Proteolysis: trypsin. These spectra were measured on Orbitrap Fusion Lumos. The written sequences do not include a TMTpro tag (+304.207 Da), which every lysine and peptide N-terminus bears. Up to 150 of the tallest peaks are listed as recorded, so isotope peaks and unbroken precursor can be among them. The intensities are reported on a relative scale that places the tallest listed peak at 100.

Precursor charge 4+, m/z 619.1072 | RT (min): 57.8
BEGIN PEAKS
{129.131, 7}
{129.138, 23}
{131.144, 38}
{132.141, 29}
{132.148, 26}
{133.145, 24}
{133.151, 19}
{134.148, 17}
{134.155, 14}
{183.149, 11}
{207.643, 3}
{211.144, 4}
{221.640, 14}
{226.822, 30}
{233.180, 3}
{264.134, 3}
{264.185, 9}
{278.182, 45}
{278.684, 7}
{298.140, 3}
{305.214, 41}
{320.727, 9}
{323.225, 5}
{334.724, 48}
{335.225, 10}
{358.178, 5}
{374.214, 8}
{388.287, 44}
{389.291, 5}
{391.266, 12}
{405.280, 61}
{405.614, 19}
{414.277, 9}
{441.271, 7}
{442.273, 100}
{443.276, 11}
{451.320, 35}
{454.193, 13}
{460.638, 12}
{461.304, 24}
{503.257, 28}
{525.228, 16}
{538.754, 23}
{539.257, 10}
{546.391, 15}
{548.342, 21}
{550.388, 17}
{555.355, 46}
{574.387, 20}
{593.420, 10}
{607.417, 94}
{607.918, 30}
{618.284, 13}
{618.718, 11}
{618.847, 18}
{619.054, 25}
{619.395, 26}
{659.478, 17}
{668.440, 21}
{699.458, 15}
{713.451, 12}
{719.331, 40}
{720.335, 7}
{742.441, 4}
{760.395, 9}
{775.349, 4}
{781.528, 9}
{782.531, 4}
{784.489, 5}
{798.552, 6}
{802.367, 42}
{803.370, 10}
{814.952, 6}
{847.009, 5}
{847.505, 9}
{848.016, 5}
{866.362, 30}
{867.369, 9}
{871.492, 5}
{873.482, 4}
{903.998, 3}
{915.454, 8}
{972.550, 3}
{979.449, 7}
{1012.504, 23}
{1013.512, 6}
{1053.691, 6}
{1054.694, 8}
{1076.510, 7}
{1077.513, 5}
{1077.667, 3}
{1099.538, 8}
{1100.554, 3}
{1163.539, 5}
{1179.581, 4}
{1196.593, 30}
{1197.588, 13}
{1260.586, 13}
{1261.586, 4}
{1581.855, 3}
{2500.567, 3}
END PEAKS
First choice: HILLKPSPIM[Oxidation]TDEQAR
Est. probability: 99%
Modifications: oxidation on M10
Elemental formula: C97[13C]14H187N25[15N]4O31S
Calculated monoisotopic mass: 2472.4020 Da
Precursor mass error: -0.9 ppm
Matched intensity: 71%
Cleavages seen: 12 of 15
Precursor neutral mass: 2472.400 Da
Peak identities:
tag reporter	129.13
tag reporter	129.14
tag reporter	131.14
tag reporter	132.14
tag reporter	132.15
tag reporter	133.15
tag reporter	133.15
tag reporter	134.15
tag reporter	134.16
int(PI-CO)	183.15
int(PI)	211.14
b1++	221.64
b2++	278.18
b2++ M+1	278.68
intact tag	305.21
b3++	334.72
b3++ M+1	335.23
int(PIM[Oxidation])	358.18
y3	374.21
b4++	391.27
b5+++	405.28
b5+++ M+1	405.61
a1	414.28
b1	442.27
b1 M+1	443.28
y4	503.26
y9++	538.75
y9++ M+1	539.26
int(LK)	546.39
b2	555.36
b5++	607.42
b5++ M+1	607.92
int(LLK)	659.48
b3	668.44
b7++	699.46
y6	719.33
y6 M+1	720.34
b4	781.53
b4 M+1	782.53
y7-CH4SO	802.37
y7-CH4SO M+1	803.37
y7	866.36
y7 M+1	867.37
y8-CH4SO	915.45
y8	979.45
y9-CH4SO	1012.50
y9-CH4SO M+1	1013.51
y9	1076.51
y9 M+1	1077.51
y10-CH4SO	1099.54
y10	1163.54
y11-CH4SO	1196.59
y11-CH4SO M+1	1197.59
y11	1260.59
y11 M+1	1261.59